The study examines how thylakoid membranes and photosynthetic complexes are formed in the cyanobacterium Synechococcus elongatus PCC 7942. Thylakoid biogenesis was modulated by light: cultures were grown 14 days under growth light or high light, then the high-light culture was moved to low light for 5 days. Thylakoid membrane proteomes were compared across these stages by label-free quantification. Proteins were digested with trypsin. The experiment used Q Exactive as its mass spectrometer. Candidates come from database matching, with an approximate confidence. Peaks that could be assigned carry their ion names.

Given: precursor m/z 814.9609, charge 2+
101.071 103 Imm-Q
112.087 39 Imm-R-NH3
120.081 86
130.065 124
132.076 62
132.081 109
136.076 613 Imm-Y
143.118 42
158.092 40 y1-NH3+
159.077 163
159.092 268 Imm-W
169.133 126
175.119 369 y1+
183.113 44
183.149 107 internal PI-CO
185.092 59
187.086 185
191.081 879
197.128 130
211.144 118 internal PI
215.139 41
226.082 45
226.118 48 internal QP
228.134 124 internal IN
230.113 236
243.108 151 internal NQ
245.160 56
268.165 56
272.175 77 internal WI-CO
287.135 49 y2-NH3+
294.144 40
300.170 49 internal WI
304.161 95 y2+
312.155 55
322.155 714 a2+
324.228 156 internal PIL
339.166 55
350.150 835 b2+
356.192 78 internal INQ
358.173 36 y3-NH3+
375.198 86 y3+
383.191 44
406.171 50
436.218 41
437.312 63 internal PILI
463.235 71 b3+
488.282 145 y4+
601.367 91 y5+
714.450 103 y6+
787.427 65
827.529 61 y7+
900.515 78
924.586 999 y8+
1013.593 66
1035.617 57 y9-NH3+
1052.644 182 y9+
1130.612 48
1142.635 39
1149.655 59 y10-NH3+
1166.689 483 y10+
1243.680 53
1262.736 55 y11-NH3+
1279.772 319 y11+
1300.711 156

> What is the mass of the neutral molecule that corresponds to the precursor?
M = (m/z − 1.00728) × 2 = 1627.907 Da.

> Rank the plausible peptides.
1) YWINQPILILAER - 99%

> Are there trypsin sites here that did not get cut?
Count: 0.

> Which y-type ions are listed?
y1, y2, y3, y4, y5, y6, y7, y8, y9, y10 and y11.

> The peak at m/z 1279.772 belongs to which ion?
Identity of m/z 1279.772: y11+ - the last 11 residues (INQPILILAER), charge 1+.